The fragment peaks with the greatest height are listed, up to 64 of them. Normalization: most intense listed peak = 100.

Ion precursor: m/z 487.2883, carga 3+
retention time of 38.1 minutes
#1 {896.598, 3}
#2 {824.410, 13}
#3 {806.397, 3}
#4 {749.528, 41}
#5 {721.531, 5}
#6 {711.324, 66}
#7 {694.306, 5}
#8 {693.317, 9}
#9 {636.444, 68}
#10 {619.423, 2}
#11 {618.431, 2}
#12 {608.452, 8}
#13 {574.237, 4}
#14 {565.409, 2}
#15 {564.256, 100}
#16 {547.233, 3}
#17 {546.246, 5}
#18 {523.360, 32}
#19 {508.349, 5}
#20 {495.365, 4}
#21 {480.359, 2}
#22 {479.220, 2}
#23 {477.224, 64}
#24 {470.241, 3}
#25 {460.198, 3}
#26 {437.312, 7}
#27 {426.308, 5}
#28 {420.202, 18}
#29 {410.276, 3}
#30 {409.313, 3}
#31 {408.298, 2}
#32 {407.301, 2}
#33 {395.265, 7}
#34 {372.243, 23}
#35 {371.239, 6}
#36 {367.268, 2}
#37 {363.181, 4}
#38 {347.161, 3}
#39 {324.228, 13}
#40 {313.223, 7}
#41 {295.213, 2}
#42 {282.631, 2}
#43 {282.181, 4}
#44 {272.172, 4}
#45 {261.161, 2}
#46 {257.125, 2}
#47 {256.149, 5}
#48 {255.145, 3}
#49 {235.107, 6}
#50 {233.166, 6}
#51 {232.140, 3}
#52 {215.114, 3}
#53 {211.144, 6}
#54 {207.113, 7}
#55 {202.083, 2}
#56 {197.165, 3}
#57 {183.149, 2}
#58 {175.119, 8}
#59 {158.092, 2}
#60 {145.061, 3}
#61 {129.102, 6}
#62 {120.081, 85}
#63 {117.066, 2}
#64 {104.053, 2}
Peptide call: KLAPLLLFSGGMGR
Assignment confidence: very strong, 99%
Mods: none | Chemical formula: C67H114N18O16S | Mass error: +3.4 ppm | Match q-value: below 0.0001 | Organism: Akkermansia muciniphila | Precursor neutral mass: 1458.843 Da
Ion assignments:
#1 {896.598, 3} [b8]
#2 {824.410, 13} [y8]
#3 {806.397, 3} [y8-H2O]
#4 {749.528, 41} [b7]
#5 {721.531, 5} [a7]
#6 {711.324, 66} [y7]
#7 {694.306, 5} [unknown]
#8 {693.317, 9} [y7-H2O]
#9 {636.444, 68} [b6]
#10 {619.423, 2} [b6-NH3]
#11 {618.431, 2} [b6-H2O]
#12 {608.452, 8} [a6]
#13 {574.237, 4} [unknown]
#14 {565.409, 2} [unknown]
#15 {564.256, 100} [y6]
#16 {547.233, 3} [y6-NH3]
#17 {546.246, 5} [y6-H2O]
#18 {523.360, 32} [b5]
#19 {508.349, 5} [unknown]
#20 {495.365, 4} [a5]
#21 {480.359, 2} [unknown]
#22 {479.220, 2} [unknown]
#23 {477.224, 64} [y5]
#24 {470.241, 3} [unknown]
#25 {460.198, 3} [y5-NH3]
#26 {437.312, 7} [PLLL internal]
#27 {426.308, 5} [unknown]
#28 {420.202, 18} [y4]
#29 {410.276, 3} [b4]
#30 {409.313, 3} [unknown]
#31 {408.298, 2} [unknown]
#32 {407.301, 2} [unknown]
#33 {395.265, 7} [LAPL internal]
#34 {372.243, 23} [unknown]
#35 {371.239, 6} [unknown]
#36 {367.268, 2} [unknown]
#37 {363.181, 4} [y3]
#38 {347.161, 3} [y7-H2O 2+]
#39 {324.228, 13} [PLL internal]
#40 {313.223, 7} [b3]
#41 {295.213, 2} [b3-H2O]
#42 {282.631, 2} [y6 2+]
#43 {282.181, 4} [LAP internal]
#44 {272.172, 4} [unknown]
#45 {261.161, 2} [LF internal]
#46 {257.125, 2} [unknown]
#47 {256.149, 5} [unknown]
#48 {255.145, 3} [unknown]
#49 {235.107, 6} [FS internal]
#50 {233.166, 6} [LF-CO internal]
#51 {232.140, 3} [y2]
#52 {215.114, 3} [y2-NH3]
#53 {211.144, 6} [PL internal]
#54 {207.113, 7} [FS-CO internal]
#55 {202.083, 2} [SGG internal]
#56 {197.165, 3} [unknown]
#57 {183.149, 2} [PL-CO internal]
#58 {175.119, 8} [y1]
#59 {158.092, 2} [y1-NH3]
#60 {145.061, 3} [SG internal]
#61 {129.102, 6} [unknown]
#62 {120.081, 85} [imm F]
#63 {117.066, 2} [SG-CO internal]
#64 {104.053, 2} [imm M]

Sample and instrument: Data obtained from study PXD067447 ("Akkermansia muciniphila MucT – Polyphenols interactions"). Sample from Akkermansia muciniphila ATCC BAA-835. Recorded for this sample: strain: MucT (ATCC BAA-835); material: cells; medium: basal medium; treatment: vehicle control; time: 12 h. Enzyme used for proteolysis: trypsin. Instrument used: Orbitrap Exploris 480. Fragmentation used: HCD.